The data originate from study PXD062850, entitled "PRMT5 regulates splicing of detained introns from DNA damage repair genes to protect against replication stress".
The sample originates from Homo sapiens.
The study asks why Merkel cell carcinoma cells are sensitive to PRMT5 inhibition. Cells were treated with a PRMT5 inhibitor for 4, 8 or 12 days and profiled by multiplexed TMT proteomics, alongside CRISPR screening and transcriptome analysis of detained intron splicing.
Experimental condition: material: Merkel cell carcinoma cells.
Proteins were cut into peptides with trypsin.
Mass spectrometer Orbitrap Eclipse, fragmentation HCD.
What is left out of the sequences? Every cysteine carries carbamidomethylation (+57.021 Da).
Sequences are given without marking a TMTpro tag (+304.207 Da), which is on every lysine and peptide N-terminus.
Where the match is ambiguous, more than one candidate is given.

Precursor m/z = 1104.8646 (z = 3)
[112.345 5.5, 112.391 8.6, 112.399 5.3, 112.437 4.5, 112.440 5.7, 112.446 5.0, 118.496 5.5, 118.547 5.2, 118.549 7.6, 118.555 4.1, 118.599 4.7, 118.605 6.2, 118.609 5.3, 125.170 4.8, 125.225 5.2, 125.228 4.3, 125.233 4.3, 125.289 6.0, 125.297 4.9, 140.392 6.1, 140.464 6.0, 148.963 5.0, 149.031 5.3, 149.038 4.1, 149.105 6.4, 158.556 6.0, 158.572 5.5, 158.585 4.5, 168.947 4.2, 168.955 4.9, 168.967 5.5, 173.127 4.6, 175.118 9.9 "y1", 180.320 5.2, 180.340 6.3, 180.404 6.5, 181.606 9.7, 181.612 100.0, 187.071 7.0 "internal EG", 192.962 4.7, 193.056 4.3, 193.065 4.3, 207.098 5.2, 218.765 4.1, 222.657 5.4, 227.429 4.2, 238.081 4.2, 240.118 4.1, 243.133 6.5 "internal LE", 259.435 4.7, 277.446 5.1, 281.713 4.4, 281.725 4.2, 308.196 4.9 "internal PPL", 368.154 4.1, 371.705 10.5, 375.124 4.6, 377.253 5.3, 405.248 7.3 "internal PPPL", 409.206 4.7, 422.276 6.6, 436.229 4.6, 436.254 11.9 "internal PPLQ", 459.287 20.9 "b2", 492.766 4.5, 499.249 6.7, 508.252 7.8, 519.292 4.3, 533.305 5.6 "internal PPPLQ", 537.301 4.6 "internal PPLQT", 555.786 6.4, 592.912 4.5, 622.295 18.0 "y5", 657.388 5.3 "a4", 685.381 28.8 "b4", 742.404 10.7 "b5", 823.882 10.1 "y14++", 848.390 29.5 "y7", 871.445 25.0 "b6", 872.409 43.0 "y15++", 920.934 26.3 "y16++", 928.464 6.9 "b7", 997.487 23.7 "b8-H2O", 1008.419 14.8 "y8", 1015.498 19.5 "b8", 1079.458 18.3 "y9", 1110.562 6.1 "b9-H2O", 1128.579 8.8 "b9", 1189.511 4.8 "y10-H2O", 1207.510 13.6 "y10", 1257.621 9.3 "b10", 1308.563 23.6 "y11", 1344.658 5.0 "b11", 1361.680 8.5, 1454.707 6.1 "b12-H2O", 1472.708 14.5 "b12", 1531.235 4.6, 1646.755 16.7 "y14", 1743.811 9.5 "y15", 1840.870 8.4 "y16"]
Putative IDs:
1. PGPEGEGSLESQPPPLQTQACPESSCLR - 99%
Formula: C132[13C]7H223N37[15N]2O50S2; Calculated monoisotopic mass: 3311.5723 Da; Explained intensity: 52%; Cleavages seen: 19 of 27; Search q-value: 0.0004; Protein match: Protein HEXIM1 (HEXIM1, O94992); Residues: 59-86; Taxon: Homo sapiens; Neutral mass: 3311.572 Da